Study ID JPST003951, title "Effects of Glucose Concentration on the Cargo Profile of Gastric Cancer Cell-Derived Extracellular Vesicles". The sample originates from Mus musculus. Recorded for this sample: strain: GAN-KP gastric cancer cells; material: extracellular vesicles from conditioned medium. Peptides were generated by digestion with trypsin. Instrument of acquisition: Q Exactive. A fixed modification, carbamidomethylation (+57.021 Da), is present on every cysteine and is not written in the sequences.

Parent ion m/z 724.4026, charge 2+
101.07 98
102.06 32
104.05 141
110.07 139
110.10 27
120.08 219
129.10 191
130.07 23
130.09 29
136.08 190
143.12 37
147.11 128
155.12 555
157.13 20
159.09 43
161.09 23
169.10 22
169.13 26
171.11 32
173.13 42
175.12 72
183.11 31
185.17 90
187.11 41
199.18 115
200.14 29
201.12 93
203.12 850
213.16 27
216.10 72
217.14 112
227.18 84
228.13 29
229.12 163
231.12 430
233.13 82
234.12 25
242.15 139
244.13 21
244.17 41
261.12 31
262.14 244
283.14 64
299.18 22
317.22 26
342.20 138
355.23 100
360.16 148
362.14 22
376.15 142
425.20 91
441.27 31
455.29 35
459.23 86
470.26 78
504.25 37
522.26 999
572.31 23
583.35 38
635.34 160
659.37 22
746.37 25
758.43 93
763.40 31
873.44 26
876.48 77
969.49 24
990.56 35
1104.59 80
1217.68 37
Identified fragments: 147.11 = y1+ +K; 262.14 = y2+ +D; 425.20 = y3+ +Y; 522.26 = y4+ +P; 635.34 = y5+ +I; 763.40 = y6+ +Q; 876.48 = y7+ +L; 1104.59 = y9+ +DL; 1217.68 = y10+ +L; 231.12 = b2+ +VM; 459.23 = b4+ +LD; 572.31 = b5+ +L; 129.10 = y1-H2O+; 130.09 = y1-NH3+; 244.13 = y2-H2O+; 504.25 = y4-H2O+; 746.37 = y6-NH3+; 203.12 = a2+; 199.18 = internal LL-CO; 201.12 = internal LD-CO; 227.18 = internal LL; 229.12 = internal LD; 233.13 = internal PY-CO; 242.15 = internal LQ; 261.12 = internal PY; 342.20 = internal LDL; 355.23 = internal LLQ; 360.16 = internal MLD; 376.15 = internal PYD; 455.29 = internal LDLL; 470.26 = internal DLLQ; 101.07 = Imm-Q; 104.05 = Imm-M; 136.08 = Imm-Y
Candidate: VMLDLLQIPYDK 0.99
Molecular formula: C67H110N14O19S; Bond coverage: 10 of 11; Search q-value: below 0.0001; Taxon: Mus musculus; Residues whose order the peaks leave open: V1-M2